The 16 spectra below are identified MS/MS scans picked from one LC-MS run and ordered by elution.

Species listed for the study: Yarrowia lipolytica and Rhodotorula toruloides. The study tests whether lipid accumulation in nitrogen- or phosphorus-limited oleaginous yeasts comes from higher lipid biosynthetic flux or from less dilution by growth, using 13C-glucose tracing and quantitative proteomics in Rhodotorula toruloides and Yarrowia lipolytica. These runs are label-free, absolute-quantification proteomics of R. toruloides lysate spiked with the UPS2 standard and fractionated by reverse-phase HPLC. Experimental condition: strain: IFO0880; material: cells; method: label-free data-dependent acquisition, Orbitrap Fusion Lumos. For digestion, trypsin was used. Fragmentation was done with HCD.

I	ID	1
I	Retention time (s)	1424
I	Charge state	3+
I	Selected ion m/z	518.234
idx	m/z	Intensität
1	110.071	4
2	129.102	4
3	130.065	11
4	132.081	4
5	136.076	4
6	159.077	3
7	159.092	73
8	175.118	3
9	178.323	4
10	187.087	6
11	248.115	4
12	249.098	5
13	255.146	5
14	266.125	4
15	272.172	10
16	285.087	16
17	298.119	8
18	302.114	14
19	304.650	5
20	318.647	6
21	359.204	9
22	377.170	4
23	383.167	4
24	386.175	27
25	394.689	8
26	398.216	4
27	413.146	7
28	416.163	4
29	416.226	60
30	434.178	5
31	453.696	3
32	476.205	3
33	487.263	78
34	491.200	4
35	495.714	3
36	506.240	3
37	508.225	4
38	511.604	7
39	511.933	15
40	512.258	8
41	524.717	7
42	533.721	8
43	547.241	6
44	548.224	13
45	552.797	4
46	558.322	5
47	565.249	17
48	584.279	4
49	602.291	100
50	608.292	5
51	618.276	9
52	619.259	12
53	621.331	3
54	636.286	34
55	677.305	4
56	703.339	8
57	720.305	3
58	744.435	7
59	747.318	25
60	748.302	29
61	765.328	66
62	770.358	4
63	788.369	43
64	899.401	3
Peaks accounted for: 175.118 is y1 +R | 272.172 is y2 +P | 359.204 is y3 +S | 416.226 is y4 +G | 487.263 is y5 +A | 602.291 is y6 +D | 788.369 is y7 +W | 394.689 is y7++ | 266.125 is b2 +QH | 508.225 is b6 | 565.249 is b7 +G | 636.286 is b8 +A | 318.647 is b8++ | 765.328 is b9 +E | 383.167 is b9++ | 476.205 is b10++ +W | 533.721 is b11++ +D | 255.146 is y2-NH3 | 398.216 is y4-H2O | 584.279 is y6-H2O | 770.358 is y7-H2O | 386.175 is y7-NH3++ | 899.401 is y8-H2O | 248.115 is b2-H2O | 249.098 is b2-NH3 | 434.178 is b5-NH3 | 491.200 is b6-NH3 | 547.241 is b7-H2O | 548.224 is b7-NH3 | 618.276 is b8-H2O | 619.259 is b8-NH3 | 747.318 is b9-H2O | 748.302 is b9-NH3 | 524.717 is b11-H2O++ | 608.292 is a8 | 302.114 is internal WD | 110.071 is imm(H) | 159.092 is imm(W)
Best candidate: QHGGAGGAEWDAGSPR - very strong, 99%
Modified residues: none
Intensity explained: 82%
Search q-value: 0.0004

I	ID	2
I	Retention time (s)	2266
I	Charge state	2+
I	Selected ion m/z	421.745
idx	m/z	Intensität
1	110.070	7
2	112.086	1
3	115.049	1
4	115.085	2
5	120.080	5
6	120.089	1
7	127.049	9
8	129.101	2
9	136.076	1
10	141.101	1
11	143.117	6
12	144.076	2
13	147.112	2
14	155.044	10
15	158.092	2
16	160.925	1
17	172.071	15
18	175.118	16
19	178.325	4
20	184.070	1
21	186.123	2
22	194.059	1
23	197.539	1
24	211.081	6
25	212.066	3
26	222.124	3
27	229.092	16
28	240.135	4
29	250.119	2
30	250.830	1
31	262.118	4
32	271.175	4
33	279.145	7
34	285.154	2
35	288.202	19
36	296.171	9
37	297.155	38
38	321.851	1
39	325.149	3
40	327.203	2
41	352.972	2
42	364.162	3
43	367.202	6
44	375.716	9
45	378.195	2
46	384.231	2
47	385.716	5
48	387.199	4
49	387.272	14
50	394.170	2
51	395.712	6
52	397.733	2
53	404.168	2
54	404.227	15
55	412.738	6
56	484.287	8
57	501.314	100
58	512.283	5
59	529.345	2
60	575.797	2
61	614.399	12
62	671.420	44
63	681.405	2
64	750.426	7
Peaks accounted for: 175.118 is y1 +R | 288.202 is y2 +L | 387.272 is y3 +V | 501.314 is y4 +N | 614.399 is y5 +I | 671.420 is y6 +G | 172.071 is b2 +GN | 229.092 is b3 +G | 158.092 is y1-NH3 | 271.175 is y2-NH3 | 484.287 is y4-NH3 | 155.044 is b2-NH3 | 211.081 is b3-H2O | 212.066 is b3-NH3 | 325.149 is b4-NH3 | 144.076 is a2 | 412.738 is precursor-H2O++ | 285.154 is internal NGI | 327.203 is internal INV | 112.086 is imm(R-NH3)
Best candidate: GNGINVLR - very strong, 99%
Modified residues: none
Intensity explained: 59%
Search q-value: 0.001

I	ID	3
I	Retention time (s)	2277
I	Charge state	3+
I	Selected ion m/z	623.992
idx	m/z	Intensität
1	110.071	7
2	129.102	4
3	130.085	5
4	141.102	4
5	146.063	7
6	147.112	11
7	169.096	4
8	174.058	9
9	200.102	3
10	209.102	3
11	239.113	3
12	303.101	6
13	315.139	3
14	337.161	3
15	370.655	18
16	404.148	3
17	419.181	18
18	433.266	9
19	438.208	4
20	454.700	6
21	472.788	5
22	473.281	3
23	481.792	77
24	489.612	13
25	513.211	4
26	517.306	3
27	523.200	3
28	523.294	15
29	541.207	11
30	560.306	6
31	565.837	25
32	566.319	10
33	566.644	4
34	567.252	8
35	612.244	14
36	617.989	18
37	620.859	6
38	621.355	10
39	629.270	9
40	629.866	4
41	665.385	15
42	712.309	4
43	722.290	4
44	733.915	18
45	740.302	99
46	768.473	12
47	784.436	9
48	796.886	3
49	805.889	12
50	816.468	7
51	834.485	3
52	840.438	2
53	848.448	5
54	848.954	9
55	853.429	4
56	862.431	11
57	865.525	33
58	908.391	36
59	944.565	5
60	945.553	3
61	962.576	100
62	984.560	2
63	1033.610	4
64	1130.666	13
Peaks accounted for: 147.112 is y1 +K | 768.473 is y7 | 865.525 is y8 +P | 433.266 is y8++ | 962.576 is y9 +P | 481.792 is y9++ | 1033.610 is y10 +A | 517.306 is y10++ | 1130.666 is y11 +P | 565.837 is y11++ | 629.866 is y12++ +Q | 665.385 is y13++ +A | 733.915 is y14++ +H | 489.612 is y14+++ | 784.436 is y15++ +T | 523.294 is y15+++ | 848.954 is y16++ +E | 174.058 is b1 +[+42.0106]-M | 303.101 is b2 +E | 404.148 is b3 +T | 541.207 is b4 +H | 612.244 is b5 +A | 740.302 is b6 +Q | 370.655 is b6++ | 419.181 is b7++ +P | 908.391 is b8 +A | 454.700 is b8++ | 805.889 is b15++ | 862.431 is b16++ +I | 129.102 is y1-H2O | 130.085 is y1-NH3 | 944.565 is y9-H2O | 945.553 is y9-NH3 | 472.788 is y9-H2O++ | 473.281 is y9-NH3++ | 620.859 is y12-H2O++ | 621.355 is y12-NH3++ | 840.438 is y16-NH3++ | 523.200 is b4-H2O | 722.290 is b6-H2O | 796.886 is b15-H2O++ | 853.429 is b16-H2O++ | 146.063 is a1 | 513.211 is a4 | 712.309 is a6 | 617.989 is precursor-H2O+++ | 141.102 is internal PA-CO | 169.096 is internal PA | 200.102 is internal AQ | 209.102 is internal HA | 239.113 is internal TH | 337.161 is internal HAQ | 438.208 is internal THAQ | 110.071 is imm(H)
Best candidate: [+42.0106]-METHAQPAPPPRGPTIK - very strong, 99%
Modified residues: acetylation on the N-terminus
Intensity explained: 93%
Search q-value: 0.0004

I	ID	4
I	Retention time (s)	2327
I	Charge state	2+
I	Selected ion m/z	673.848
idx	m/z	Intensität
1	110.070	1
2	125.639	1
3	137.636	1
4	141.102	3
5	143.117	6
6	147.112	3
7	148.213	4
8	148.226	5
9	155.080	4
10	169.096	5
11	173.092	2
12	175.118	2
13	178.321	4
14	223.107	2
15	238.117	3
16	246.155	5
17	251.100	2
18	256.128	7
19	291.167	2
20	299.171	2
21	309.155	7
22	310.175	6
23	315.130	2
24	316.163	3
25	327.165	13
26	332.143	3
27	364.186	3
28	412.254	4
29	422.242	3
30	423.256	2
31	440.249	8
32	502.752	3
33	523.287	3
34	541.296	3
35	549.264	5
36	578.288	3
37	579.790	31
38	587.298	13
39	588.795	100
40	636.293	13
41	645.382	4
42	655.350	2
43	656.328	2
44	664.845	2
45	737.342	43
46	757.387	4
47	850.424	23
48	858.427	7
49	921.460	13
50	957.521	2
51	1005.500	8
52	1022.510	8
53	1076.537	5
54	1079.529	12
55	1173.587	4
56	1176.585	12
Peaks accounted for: 175.118 is y1 +R | 246.155 is y2 +A | 549.264 is y5 +SSE | 636.293 is y6 +S | 737.342 is y7 +T | 850.424 is y8 +I | 921.460 is y9 +A | 1022.510 is y10 +T | 1079.529 is y11 +G | 1176.585 is y12 +P | 588.795 is y12++ | 502.752 is y10-H2O++ | 579.790 is y12-H2O++ | 143.117 is a2 | 664.845 is precursor-H2O++ | 155.080 is internal PG | 173.092 is internal TA | 238.117 is internal PGT-H2O | 256.128 is internal PGT | 327.165 is internal PGTA | 440.249 is internal PGTAI | 541.296 is internal PGTAIT
Best candidate: GIPGTAITSSSEAR - very strong, 99%
Modified residues: none
Intensity explained: 72%
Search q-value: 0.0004

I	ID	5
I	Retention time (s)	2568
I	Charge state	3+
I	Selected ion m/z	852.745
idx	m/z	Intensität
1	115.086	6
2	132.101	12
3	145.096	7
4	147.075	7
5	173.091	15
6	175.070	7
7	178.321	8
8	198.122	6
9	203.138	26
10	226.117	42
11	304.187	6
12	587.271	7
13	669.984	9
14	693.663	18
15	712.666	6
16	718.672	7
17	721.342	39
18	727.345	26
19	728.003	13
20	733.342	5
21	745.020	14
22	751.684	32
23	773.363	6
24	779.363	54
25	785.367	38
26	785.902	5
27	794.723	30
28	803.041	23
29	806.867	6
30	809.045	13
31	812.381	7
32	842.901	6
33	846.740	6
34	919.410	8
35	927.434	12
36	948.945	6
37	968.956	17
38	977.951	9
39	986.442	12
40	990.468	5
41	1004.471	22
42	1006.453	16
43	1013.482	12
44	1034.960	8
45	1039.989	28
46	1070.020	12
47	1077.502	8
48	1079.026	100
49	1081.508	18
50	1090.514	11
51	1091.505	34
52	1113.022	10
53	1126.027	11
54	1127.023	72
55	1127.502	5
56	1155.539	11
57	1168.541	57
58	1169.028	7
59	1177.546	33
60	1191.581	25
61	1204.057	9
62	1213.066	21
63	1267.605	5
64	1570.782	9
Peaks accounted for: 132.101 is y1 +L | 203.138 is y2 +A | 304.187 is y3 +T | 1570.782 is y15 | 785.902 is y15++ | 1079.026 is y20++ | 1191.581 is y22++ +PQ | 794.723 is y22+++ | 175.070 is b2 +SS | 986.442 is b9 | 842.901 is b15++ | 948.945 is b17++ +PD | 1006.453 is b18++ +D | 1034.960 is b19++ +G | 1091.505 is b20++ +I | 1127.023 is b21++ +A | 1177.546 is b22++ +T | 1213.066 is b23++ +A | 1070.020 is y20-H2O++ | 1168.541 is b22-H2O++ | 1169.028 is b22-NH3++ | 1204.057 is b23-H2O++ | 147.075 is a2 | 846.740 is precursor-H2O+++ | 145.096 is internal AT-CO | 173.091 is internal AT | 198.122 is internal PQ-CO | 226.117 is internal PQ | 587.271 is internal PQSHH
Best candidate: SSPQPQSHHPYANPRPDDGIATAL - strong, 90%
Modified residues: none
Intensity explained: 54%
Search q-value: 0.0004

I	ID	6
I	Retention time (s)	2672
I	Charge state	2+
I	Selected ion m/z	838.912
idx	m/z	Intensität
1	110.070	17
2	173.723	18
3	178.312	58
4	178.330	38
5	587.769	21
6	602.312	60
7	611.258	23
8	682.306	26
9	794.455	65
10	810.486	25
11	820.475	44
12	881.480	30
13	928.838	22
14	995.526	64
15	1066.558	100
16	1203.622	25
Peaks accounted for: 794.455 is y8 | 881.480 is y9 +S | 995.526 is y10 +N | 1066.558 is y11 +A | 1203.622 is y12 +H | 602.312 is y12++ | 611.258 is b4 | 110.070 is imm(H)
Best candidate: YYFHANSSPAPIGPR - strong, 90%
Modified residues: none
Intensity explained: 60%
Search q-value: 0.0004

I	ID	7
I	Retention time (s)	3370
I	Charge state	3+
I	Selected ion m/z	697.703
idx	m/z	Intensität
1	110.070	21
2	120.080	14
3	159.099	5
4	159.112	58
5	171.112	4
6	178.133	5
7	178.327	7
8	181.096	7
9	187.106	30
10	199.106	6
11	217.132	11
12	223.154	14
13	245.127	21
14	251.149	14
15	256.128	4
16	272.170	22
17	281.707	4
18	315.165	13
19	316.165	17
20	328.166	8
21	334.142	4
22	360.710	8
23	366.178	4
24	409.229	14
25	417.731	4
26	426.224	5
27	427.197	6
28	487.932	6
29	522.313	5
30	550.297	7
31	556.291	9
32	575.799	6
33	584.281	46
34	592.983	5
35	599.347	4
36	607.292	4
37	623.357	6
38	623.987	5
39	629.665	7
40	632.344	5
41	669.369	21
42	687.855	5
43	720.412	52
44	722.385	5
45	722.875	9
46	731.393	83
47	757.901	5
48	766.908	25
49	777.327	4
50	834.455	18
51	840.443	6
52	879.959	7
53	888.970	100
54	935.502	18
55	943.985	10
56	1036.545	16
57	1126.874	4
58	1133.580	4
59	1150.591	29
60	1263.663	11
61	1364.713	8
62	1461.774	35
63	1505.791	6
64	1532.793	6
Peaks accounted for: 272.170 is y2 +PR | 409.229 is y3 +H | 522.313 is y4 +L | 623.357 is y5 +T | 720.412 is y6 +P | 360.710 is y6++ | 834.455 is y7 +N | 417.731 is y7++ | 935.502 is y8 +T | 1036.545 is y9 +T | 1150.591 is y10 +N | 575.799 is y10++ | 1263.663 is y11 +I | 632.344 is y11++ | 1364.713 is y12 +T | 1461.774 is y13 +P | 731.393 is y13++ | 766.908 is y14++ +A | 840.443 is y15++ +F | 888.970 is y16++ +P | 592.983 is y16+++ | 187.106 is b2 +SV | 315.165 is b3 +Q | 722.385 is y13-H2O++ | 722.875 is y13-NH3++ | 757.901 is y14-H2O++ | 879.959 is y16-H2O++ | 943.985 is y17-H2O++ | 159.112 is a2 | 171.112 is internal PT-CO | 181.096 is internal PT-H2O | 199.106 is internal PT | 217.132 is internal PF-CO | 223.154 is internal LH-CO | 245.127 is internal PF | 251.149 is internal LH | 316.165 is internal PFA | 110.070 is imm(H) | 120.080 is imm(F)
Best candidate: SVQPFAPTINTTNPTLHPR - very strong, 99%
Modified residues: none
Intensity explained: 80%
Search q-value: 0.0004

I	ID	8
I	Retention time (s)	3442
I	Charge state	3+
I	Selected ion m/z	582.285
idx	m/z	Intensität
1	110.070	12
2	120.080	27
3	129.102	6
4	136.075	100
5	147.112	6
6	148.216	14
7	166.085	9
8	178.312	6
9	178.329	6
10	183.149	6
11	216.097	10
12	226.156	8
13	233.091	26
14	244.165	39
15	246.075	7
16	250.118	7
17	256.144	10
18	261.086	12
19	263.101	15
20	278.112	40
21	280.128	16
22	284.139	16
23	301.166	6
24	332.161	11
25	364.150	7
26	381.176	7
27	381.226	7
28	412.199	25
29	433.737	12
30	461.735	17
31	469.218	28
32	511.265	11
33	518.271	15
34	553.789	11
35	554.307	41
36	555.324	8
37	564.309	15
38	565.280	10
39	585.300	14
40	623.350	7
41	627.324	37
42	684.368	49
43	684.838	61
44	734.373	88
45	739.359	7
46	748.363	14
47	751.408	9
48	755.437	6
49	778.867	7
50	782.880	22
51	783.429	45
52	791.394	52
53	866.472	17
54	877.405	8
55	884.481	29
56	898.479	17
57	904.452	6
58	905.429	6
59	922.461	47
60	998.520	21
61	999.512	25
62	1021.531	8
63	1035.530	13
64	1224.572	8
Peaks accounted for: 147.112 is y1 +K | 244.165 is y2 +P | 381.226 is y3 +H | 623.350 is y5 +LE | 751.408 is y6 +Q | 898.479 is y7 +F | 1035.530 is y8 +H | 518.271 is y8++ | 553.789 is y9++ +A | 627.324 is y10++ +F | 684.838 is y11++ +D | 734.373 is y12++ +V | 791.394 is y13++ +N | 278.112 is b2 +YN | 129.102 is y1-H2O | 226.156 is y2-H2O | 782.880 is y13-NH3++ | 261.086 is b2-NH3 | 250.118 is a2 | 263.101 is internal DF | 110.070 is imm(H) | 120.080 is imm(F) | 136.075 is imm(Y)
Best candidate: YNVDFAHFQLEHPK - very strong, 99%
Modified residues: none
Intensity explained: 49%
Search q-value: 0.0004

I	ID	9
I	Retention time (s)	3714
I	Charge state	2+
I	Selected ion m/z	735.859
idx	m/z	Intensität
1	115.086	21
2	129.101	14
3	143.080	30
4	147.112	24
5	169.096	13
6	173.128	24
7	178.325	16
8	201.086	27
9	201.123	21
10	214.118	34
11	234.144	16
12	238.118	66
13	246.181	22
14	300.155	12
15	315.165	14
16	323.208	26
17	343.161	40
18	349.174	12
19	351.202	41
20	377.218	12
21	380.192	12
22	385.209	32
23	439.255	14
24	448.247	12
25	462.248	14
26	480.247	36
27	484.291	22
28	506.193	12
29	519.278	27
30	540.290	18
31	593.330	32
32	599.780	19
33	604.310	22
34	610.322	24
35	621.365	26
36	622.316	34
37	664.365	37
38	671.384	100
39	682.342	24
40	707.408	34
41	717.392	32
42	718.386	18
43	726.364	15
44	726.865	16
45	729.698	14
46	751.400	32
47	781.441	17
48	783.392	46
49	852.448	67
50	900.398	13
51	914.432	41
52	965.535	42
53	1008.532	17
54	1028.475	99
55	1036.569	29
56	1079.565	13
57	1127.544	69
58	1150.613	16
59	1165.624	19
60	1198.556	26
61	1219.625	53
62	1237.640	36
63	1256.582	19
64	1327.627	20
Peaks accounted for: 147.112 is y1 +K | 751.400 is y7 | 852.448 is y8 +T | 965.535 is y9 +I | 1036.569 is y10 +A | 506.193 is b5 | 129.101 is y1-H2O | 201.123 is y2-NH3
Best candidate: GTM[+15.9949]EAITGFIDTAK - strong, 90%
Modified residues: oxidation on M3
Intensity explained: 13%
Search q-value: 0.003

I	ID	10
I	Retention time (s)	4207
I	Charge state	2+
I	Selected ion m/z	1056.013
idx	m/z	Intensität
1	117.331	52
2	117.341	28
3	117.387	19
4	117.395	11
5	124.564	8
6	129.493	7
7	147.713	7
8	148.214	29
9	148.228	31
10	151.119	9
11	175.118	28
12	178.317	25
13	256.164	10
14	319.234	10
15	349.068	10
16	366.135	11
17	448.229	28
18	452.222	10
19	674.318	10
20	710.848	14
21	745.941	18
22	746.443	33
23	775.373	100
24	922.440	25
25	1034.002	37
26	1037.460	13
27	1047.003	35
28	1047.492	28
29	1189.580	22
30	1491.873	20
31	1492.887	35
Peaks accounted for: 175.118 is y1 +R | 448.229 is y3 +SW | 674.318 is y5 +PE | 775.373 is y6 +T | 922.440 is y7 +F | 1037.460 is y8 +D | 710.848 is y11++ +NIR | 1189.580 is b10 | 1047.003 is precursor-H2O++ | 1047.492 is precursor-NH3++
Best candidate: ILYGDENIRDFTPESWR - strong, 90%
Modified residues: none
Intensity explained: 42%
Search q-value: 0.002

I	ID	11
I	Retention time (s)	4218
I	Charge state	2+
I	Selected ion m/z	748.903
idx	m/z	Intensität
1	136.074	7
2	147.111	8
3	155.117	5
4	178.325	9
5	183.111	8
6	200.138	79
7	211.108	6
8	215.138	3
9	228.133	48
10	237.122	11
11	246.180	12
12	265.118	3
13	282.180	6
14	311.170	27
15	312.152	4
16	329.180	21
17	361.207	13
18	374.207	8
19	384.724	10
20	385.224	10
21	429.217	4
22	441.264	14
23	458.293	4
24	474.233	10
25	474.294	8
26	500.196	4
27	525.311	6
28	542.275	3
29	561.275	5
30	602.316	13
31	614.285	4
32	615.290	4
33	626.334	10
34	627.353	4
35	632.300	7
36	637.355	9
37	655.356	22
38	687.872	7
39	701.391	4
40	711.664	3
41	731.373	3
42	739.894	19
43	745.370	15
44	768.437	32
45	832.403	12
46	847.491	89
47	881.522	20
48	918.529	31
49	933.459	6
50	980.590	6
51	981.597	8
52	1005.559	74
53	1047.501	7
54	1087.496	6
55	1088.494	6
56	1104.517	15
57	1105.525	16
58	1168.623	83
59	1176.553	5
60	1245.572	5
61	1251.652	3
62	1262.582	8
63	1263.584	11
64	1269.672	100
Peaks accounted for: 147.111 is y1 +K | 246.180 is y2 +V | 361.207 is y3 +D | 474.294 is y4 +I | 637.355 is y5 +Y | 847.491 is y7 +PL | 918.529 is y8 +A | 1005.559 is y9 +S | 1168.623 is y10 +Y | 1269.672 is y11 +T | 228.133 is b2 +NL | 329.180 is b3 +T | 1251.652 is y11-H2O | 626.334 is y11-H2O++ | 211.108 is b2-NH3 | 311.170 is b3-H2O | 312.152 is b3-NH3 | 474.233 is b4-H2O | 632.300 is b6-H2O | 200.138 is a2 | 739.894 is precursor-H2O++ | 215.138 is internal LT | 237.122 is internal TY-CO | 265.118 is internal TY | 282.180 is internal APL | 374.207 is internal PLY | 602.316 is internal PLYID | 136.074 is imm(Y)
Best candidate: NLTYSAPLYIDVK - very strong, 99%
Modified residues: none
Intensity explained: 70%
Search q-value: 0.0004
Apparently also in the isolation window: HVAAYLLLVSAGNTSPSAEDVK, 3+, precursor 748.06. Ions: 542.275 is b5 | 655.356 is b6 | 745.370 is y7 | 768.437 is b7 | 832.403 is y8 | 881.522 is b8 | 980.590 is b9 | 1104.517 is y11 | 1262.582 is y13

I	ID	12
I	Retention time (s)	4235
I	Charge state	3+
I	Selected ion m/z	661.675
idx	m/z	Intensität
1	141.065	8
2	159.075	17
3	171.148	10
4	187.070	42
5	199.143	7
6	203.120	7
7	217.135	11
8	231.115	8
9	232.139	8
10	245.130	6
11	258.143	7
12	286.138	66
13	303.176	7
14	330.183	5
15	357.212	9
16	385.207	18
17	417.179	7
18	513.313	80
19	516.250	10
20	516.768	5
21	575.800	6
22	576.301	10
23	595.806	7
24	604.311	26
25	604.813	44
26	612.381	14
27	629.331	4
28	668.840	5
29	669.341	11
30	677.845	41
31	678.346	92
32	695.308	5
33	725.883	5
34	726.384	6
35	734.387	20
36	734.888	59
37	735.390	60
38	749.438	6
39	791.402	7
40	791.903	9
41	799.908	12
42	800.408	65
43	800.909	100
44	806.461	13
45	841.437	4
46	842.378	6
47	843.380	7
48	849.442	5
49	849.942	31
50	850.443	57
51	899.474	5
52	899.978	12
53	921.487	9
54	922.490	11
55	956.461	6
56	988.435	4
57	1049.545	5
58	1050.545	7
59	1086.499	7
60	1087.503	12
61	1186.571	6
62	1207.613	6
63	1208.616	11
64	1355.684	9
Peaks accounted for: 232.139 is y2 +GR | 303.176 is y3 +A | 513.313 is y5 +PL | 612.381 is y6 +V | 749.438 is y7 +H | 806.461 is y8 +G | 921.487 is y9 +D | 1049.545 is y10 +Q | 575.800 is y11++ +T | 1207.613 is y12 +G | 604.311 is y12++ | 677.845 is y13++ +F | 734.387 is y14++ +I | 799.908 is y15++ +M | 849.442 is y16++ +V | 187.070 is b2 +GE | 286.138 is b3 +V | 385.207 is b4 +V | 516.250 is b5 +M | 629.331 is b6 +I | 516.768 is y10-NH3++ | 668.840 is y13-H2O++ | 159.075 is a2 | 258.143 is a3 | 357.212 is a4 | 330.183 is internal VVM | 922.490 is y9 isotope | 1050.545 is y10 isotope
Best candidate: GEVVMIFGTQDGHVPLAGR - very strong, 99%
Modified residues: none
Intensity explained: 39%
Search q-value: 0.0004

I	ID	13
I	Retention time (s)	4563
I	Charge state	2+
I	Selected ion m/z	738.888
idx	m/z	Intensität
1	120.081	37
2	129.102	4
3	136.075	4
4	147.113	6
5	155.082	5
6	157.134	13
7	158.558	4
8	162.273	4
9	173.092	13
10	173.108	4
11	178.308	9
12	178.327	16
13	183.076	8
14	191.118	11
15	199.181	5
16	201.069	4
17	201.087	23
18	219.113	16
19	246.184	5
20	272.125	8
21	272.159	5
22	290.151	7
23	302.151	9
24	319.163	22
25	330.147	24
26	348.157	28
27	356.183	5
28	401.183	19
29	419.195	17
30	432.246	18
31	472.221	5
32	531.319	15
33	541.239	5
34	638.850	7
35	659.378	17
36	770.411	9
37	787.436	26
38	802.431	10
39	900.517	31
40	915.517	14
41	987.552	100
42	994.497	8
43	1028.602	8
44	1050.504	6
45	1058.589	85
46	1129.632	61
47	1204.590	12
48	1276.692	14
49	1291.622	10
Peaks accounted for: 147.113 is y1 +K | 319.163 is y3 +GD | 432.246 is y4 +L | 531.319 is y5 +V | 659.378 is y6 +Q | 787.436 is y7 +Q | 900.517 is y8 +L | 987.552 is y9 +S | 1058.589 is y10 +A | 1129.632 is y11 +A | 1276.692 is y12 +F | 638.850 is y12++ | 201.087 is b2 +EA | 348.157 is b3 +F | 419.195 is b4 +A | 129.102 is y1-H2O | 770.411 is y7-NH3 | 183.076 is b2-H2O | 330.147 is b3-H2O | 401.183 is b4-H2O | 472.221 is b5-H2O | 173.092 is a2 | 191.118 is internal AF-CO | 219.113 is internal AF | 290.151 is internal AFA | 120.081 is imm(F)
Best candidate: EAFAASLQQVLGDK - very strong, 99%
Modified residues: none
Intensity explained: 78%
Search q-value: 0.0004

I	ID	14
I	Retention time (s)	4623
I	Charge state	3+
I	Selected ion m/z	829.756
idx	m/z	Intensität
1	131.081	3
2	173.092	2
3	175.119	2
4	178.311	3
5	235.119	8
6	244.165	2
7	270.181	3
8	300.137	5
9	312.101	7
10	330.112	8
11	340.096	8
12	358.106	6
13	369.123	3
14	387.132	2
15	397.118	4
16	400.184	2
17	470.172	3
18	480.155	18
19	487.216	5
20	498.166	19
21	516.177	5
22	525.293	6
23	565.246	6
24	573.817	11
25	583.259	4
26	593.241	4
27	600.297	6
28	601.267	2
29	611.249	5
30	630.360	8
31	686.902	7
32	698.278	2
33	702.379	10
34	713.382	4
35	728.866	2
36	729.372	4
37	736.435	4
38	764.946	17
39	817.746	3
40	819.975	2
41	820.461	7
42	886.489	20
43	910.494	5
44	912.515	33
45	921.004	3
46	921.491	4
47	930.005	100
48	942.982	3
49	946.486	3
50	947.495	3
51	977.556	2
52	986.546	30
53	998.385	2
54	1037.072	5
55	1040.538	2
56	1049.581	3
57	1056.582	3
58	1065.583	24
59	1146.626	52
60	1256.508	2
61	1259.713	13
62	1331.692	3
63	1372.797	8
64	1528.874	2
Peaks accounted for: 175.119 is y1 +R | 702.379 is y6 | 912.515 is y8 +PL | 1049.581 is y9 +H | 525.293 is y9++ | 1146.626 is y10 +P | 573.817 is y10++ | 1259.713 is y11 +L | 630.360 is y11++ | 1372.797 is y12 +I | 686.902 is y12++ | 736.435 is y13++ +V | 1528.874 is y14 +G | 764.946 is y14++ | 886.489 is y16++ +DQ | 930.005 is y17++ +S | 986.546 is y18++ +I | 1037.072 is y19++ +T | 1065.583 is y20++ +G | 358.106 is b2 +EC[+125.0477] | 516.177 is b4 +GT | 819.975 is y15-H2O++ | 820.461 is y15-NH3++ | 921.004 is y17-H2O++ | 921.491 is y17-NH3++ | 1056.582 is y20-H2O++ | 340.096 is b2-H2O | 397.118 is b3-H2O | 498.166 is b4-H2O | 611.249 is b5-H2O | 698.278 is b6-H2O | 998.385 is b9-H2O | 330.112 is a2 | 387.132 is a3 | 235.119 is internal PH | 270.181 is internal GVI | 400.184 is internal DQGV
Best candidate: EC[+125.0477]GTISDQGVILPHPLPLTSER - very strong, 99%
Modified residues: N-ethylmaleimide on C2
Intensity explained: 80%
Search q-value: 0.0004

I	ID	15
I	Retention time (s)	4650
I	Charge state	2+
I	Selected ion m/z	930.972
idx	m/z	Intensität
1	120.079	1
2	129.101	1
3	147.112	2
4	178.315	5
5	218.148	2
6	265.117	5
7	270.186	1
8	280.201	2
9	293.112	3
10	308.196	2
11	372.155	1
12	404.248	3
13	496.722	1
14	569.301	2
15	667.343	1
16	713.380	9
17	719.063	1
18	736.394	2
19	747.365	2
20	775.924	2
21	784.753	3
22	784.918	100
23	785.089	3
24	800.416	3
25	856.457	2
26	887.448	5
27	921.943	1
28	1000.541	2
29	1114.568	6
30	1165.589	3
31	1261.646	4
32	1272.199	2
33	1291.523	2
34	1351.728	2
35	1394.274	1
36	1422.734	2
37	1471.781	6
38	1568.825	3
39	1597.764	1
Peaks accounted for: 147.112 is y1 +K | 218.148 is y2 +A | 404.248 is y4 +SV | 713.380 is y7 +PPD | 800.416 is y8 +S | 887.448 is y9 +S | 1000.541 is y10 +L | 1114.568 is y11 +N | 1261.646 is y12 +F | 1471.781 is y14 +PL | 736.394 is y14++ | 1568.825 is y15 +P | 784.918 is y15++ | 293.112 is b2 +EY | 747.365 is b6 | 129.101 is y1-H2O | 775.924 is y15-H2O++ | 372.155 is b3-H2O | 265.117 is a2 | 308.196 is internal PPL | 120.079 is imm(F)
Best candidate: EYPPLFNLSSPPDSVAK - very strong, 99%
Modified residues: none
Intensity explained: 83%
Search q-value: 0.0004

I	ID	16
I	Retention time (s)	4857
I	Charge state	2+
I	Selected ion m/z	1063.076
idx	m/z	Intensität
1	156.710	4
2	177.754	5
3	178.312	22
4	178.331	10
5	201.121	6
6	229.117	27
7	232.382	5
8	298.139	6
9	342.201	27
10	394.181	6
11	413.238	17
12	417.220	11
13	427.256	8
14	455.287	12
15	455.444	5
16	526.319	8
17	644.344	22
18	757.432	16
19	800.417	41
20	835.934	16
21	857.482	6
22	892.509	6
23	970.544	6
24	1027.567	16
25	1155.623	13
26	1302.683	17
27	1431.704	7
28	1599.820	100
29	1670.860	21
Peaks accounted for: 417.220 is y3 +NQR | 644.344 is y6 +GGI | 757.432 is y7 +I | 1027.567 is y10 +GNV | 1302.683 is y12 +FQ | 1599.820 is y15 +PAE | 800.417 is y15++ | 1670.860 is y16 +A | 835.934 is y16++ | 229.117 is b2 +VE | 342.201 is b3 +I | 455.287 is b4 +I | 526.319 is b5 +A | 1155.623 is b11 | 201.121 is a2 | 298.139 is internal PAE | 427.256 is internal EIIA
Best candidate: VEIIAPAEFQGNVIGGINQR - very strong, 99%
Modified residues: none
Intensity explained: 79%
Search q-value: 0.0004